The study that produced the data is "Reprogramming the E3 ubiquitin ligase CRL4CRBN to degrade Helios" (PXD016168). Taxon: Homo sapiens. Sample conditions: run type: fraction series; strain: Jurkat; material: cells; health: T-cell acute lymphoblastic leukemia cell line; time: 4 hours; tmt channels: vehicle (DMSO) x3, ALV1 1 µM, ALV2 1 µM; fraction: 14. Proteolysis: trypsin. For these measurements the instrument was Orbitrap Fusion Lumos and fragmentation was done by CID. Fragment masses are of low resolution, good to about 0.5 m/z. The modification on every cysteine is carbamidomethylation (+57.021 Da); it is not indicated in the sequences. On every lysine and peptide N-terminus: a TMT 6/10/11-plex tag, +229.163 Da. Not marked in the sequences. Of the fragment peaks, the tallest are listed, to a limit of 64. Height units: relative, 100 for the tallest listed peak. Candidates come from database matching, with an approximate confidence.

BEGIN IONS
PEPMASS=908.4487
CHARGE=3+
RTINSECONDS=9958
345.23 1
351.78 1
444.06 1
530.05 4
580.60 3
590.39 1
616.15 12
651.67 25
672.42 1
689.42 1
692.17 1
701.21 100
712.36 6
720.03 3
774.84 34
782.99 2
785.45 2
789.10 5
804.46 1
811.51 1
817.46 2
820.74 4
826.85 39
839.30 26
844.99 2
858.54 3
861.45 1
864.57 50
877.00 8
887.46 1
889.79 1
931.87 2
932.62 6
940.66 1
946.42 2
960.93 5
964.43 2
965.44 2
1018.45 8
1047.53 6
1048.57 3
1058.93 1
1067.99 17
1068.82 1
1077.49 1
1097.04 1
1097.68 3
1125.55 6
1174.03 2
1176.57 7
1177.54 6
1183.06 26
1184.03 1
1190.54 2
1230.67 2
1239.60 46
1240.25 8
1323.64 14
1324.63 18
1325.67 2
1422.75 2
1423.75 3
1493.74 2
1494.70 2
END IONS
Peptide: DKPSGDTAAVFEEGGDVDDLLD (prob. 99%)
Modifications: only the fixed ones | Error: +0.6 ppm | Bond coverage: 12 of 21 | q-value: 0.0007 | Taxon: Homo sapiens | Specificity: one end was not made by the enzyme | Order not shown by the fragments: D1-D6, E13-G15, L21-D22
Peak annotations:
1047.53,y10+
1176.57,y11+ +E
1323.64,y12+ +F
1422.75,y13+ +V
1493.74,y14+ +A
530.05,b6++
580.60,b7++ +T
1230.67,b8+ +A
616.15,b8++
651.67,b9++ +A
701.21,b10++ +V
774.84,b11++ +F
839.30,b12++ +E
960.93,b15++ +EGG
1018.45,b16++ +D
1067.99,b17++ +V
1183.06,b19++ +DD
1239.60,b20++ +L
1048.57,y10+ M+1
1177.54,y11+ M+1